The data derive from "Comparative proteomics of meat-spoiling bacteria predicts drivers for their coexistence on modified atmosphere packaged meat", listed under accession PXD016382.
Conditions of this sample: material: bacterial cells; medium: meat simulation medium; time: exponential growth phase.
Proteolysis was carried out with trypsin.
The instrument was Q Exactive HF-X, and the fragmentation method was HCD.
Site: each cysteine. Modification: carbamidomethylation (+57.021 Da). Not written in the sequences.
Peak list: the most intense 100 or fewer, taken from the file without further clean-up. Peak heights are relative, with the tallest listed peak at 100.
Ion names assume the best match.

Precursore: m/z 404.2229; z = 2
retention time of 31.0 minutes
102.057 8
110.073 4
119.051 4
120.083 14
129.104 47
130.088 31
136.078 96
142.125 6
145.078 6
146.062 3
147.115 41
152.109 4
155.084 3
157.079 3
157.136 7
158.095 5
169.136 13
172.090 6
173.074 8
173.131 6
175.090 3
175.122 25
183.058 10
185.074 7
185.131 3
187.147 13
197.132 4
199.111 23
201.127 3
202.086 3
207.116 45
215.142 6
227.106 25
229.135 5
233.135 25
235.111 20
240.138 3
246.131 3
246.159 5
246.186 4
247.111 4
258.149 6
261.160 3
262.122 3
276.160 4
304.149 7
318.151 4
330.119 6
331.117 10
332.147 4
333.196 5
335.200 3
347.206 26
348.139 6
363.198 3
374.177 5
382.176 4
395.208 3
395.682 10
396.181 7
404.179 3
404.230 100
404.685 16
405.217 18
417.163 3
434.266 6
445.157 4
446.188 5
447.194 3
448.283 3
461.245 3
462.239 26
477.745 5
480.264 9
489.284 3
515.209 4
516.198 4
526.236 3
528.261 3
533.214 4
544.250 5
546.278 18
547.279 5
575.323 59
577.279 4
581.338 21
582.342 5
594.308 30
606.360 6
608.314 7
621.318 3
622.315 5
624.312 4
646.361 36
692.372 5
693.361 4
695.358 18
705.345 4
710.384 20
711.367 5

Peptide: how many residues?
The peptide is 7 residues long.

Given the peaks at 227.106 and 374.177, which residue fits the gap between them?
The interval measures 147.071 and matches phenylalanine (F), residue mass 147.068.

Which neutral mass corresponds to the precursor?
806.431 Da, the result of (m/z minus 1.00728) times 2.

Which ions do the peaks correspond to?
imm. E (102.057), imm. F (120.083), y1-H2O (129.104), y1-NH3 (130.088), y1 (147.115), a2 (199.111), b2 (227.106), y2 (246.186), b3 (374.177), y4 (434.266), b5-H2O (544.250), y5 (581.338), y5 isotope (582.342), y6-H2O (692.372), y6-NH3 (693.361), y6 (710.384)

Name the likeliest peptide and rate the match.
PEFSTVK
Confidence in the match: firm

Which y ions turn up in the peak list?
y1, y2, y4, y5 and y6.

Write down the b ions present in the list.
b2 and b3.

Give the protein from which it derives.
Phosphoglucomutase (CNY62_01030, A0A1D2L4F6, Brochothrix thermosphacta), residues 271 to 277; it is shared, with other genes numbering 1.